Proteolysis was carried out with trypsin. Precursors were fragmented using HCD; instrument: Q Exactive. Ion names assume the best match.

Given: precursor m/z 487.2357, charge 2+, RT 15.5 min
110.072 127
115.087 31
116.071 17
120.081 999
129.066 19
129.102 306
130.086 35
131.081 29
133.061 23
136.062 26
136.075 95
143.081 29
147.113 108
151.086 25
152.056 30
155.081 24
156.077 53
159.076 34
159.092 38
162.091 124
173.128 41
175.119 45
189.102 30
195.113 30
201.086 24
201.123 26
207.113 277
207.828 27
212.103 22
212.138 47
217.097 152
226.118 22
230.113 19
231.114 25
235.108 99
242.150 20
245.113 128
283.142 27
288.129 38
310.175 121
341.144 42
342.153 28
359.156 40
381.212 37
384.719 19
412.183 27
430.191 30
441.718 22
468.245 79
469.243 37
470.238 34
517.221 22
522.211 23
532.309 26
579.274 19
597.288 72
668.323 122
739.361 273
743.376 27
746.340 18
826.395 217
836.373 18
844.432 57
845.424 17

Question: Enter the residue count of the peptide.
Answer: 9 residues long.

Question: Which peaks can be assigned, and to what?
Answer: 115.087 -> internal AA-CO, 120.081 -> immonium F, 129.102 -> y1-H2O, 130.086 -> y1-NH3, 131.081 -> internal SA-CO, 136.075 -> immonium Y, 143.081 -> internal AA, 147.113 -> y1, 159.076 -> internal SA, 201.086 -> internal AE, 207.113 -> a2, 212.103 -> internal SAA-H2O, 217.097 -> b2-H2O, 230.113 -> internal SAA, 235.108 -> b2, 310.175 -> y2, 359.156 -> internal SAAE, 381.212 -> y3, 468.245 -> y4, 579.274 -> y5-H2O, 597.288 -> y5, 668.323 -> y6, 739.361 -> y7, 826.395 -> y8

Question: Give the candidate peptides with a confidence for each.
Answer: FSAAESAYK (99%)

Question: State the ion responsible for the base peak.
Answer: m/z 120.081 is due to immonium F, that is, the immonium ion of phenylalanine.